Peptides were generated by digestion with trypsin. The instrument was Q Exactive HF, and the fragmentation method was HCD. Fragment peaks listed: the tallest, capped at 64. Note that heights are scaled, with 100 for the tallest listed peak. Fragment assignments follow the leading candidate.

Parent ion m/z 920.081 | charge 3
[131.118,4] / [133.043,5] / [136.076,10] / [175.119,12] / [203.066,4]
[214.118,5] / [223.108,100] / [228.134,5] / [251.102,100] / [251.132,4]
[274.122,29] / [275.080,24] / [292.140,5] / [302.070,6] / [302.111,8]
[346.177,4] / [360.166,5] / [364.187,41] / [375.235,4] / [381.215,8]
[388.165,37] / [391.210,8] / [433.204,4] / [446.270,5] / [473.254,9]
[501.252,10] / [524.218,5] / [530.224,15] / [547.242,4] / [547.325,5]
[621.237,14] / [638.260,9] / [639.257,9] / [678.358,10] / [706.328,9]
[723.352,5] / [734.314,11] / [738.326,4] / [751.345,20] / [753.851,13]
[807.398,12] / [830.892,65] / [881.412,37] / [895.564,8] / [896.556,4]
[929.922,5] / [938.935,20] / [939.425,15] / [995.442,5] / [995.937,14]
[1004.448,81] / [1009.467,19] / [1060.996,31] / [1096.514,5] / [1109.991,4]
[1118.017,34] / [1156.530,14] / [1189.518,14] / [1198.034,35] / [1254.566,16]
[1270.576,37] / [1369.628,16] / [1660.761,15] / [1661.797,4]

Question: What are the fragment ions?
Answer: 133.04: imm C(cam), 136.08: imm Y, 175.12: y1, 203.07: SD internal, 214.12: VN internal, 223.11: a2, 228.13: NI internal, 251.10: b2, 274.12: LC[Carbamidomethyl] internal, 275.08: C[Carbamidomethyl]N internal, 292.14: PGH internal, 346.18: b3-H2O, 364.19: b3, 375.24: y3, 388.17: LC[Carbamidomethyl]N internal, 391.21: PGHV internal, 446.27: y4, 501.25: LC[Carbamidomethyl]NI internal, 524.22: b4, 547.33: y5, 621.24: b5-NH3, 638.26: b5, 678.36: y6, 723.35: a6, 734.31: b6-NH3, 751.35: b6, 753.85: y13++, 807.40: y7, 830.89: y15++, 881.41: y16++, 929.92: y17-H2O++, 938.94: y17++, 995.44: y18-H2O++, 995.94: y18-NH3++, 1004.45: y18++, 1009.47: y9, 1061.00: y19++, 1118.02: y20++, 1156.53: y10, 1189.52: y21-NH3++, 1198.03: y21++, 1254.57: y22++, 1270.58: y11, 1369.63: y12, 1660.76: y15

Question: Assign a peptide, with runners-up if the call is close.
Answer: SYLC[Carbamidomethyl]NIMDTPGHVNFSDEMTASLR - confident, 99%

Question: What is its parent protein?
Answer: 110 kDa U5 small nuclear ribonucleoprotein component CLO (CLO, Q9LNC5), residues 208 to 231; it is shared, with other genes numbering 6.